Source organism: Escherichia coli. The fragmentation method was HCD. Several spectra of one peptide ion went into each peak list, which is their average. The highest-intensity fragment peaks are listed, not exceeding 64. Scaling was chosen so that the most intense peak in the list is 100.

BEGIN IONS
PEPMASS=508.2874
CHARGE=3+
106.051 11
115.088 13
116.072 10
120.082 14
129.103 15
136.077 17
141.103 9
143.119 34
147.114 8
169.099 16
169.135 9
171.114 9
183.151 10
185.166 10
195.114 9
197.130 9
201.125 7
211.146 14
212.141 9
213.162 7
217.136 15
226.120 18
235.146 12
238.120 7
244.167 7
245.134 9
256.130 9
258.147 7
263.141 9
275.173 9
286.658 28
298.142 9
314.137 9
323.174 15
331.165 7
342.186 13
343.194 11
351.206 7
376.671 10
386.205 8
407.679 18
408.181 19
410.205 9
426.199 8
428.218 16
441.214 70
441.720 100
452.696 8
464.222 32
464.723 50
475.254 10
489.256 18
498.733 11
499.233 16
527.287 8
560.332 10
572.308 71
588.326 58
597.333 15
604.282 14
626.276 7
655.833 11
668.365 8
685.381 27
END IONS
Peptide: GLPASILDALPAEQK, strong, 90%
Elemental formula: C68H115N17O22
Calculated mass: 1521.8403 Da
Matched intensity: 24%
Protein: tRNA (cytidine(34)-2'-O)-methyltransferase (trmL, P0AGJ7)
Protein positions: 105-119
Taxon: Escherichia coli
Order not shown by the fragments: G1-L2, P3-L10, A12-E13
Interpreted peaks:
572.308: y5
143.119: a2
286.658: y5++
129.103: y1-H2O
597.333: int(PASILD)
475.254: y4
171.114: b2
298.142: int(PAE)
256.130: int(PAS)
275.173: y2
668.365: y6-NH3
426.199: int(PAEQ)
147.114: y1
386.205: y3-H2O
258.147: y2-NH3
238.120: int(PAS-H2O)